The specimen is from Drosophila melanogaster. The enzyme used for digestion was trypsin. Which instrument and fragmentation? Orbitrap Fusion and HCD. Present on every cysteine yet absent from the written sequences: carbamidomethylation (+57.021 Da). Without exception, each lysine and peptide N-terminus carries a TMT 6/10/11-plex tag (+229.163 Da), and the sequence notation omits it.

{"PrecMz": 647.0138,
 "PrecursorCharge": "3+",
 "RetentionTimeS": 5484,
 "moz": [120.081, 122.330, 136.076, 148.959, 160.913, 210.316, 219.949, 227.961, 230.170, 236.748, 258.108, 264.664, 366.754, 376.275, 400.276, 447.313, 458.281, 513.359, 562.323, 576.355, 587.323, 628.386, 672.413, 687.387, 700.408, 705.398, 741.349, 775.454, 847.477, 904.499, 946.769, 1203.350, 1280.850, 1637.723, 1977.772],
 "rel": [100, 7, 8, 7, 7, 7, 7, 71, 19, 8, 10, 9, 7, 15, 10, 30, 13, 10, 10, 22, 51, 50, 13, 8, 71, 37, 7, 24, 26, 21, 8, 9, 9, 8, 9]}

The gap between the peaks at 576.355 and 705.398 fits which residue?
Subtraction gives 129.043, which matches the residue mass of glutamate (E) (129.043).

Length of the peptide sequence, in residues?
12 residues long.

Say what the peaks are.
  120.08 imm(F)
  230.17 tag ion
  376.28 y1
  447.31 y2
  458.28 b2
  576.36 y3
  587.32 b3
  672.41 a4
  687.39 y4-H2O
  700.41 b4
  705.40 y4
  847.48 b5

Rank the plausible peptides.
IDELFQCVEEAK
Match probability: 99%